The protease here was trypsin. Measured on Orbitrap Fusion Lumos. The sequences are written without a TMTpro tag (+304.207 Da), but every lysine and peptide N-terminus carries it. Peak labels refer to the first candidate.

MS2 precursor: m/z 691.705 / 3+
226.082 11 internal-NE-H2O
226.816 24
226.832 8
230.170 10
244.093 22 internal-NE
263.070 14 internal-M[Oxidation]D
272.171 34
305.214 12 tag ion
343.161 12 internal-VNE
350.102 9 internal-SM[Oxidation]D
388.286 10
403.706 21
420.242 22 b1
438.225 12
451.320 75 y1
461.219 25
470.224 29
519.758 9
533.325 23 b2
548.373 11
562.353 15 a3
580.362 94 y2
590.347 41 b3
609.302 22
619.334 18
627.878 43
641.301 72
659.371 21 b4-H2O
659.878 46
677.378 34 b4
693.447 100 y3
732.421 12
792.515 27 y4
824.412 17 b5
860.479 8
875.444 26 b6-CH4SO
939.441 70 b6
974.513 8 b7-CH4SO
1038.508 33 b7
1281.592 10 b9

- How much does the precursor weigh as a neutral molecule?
  The neutral mass is 2072.093 Da, from (m/z − 1.00728) × 3.

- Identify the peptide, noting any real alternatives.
  * DLGSM[Oxidation]DVNEVIEK | 99%

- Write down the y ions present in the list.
  y1, y2, y3 and y4.

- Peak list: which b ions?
  b1, b2, b3, b4, b5, b6, b7 and b9.

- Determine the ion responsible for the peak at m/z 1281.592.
  For m/z 1281.592, the assignment is b9: the first 9 residues (DLGSMDVNE), charge 1+.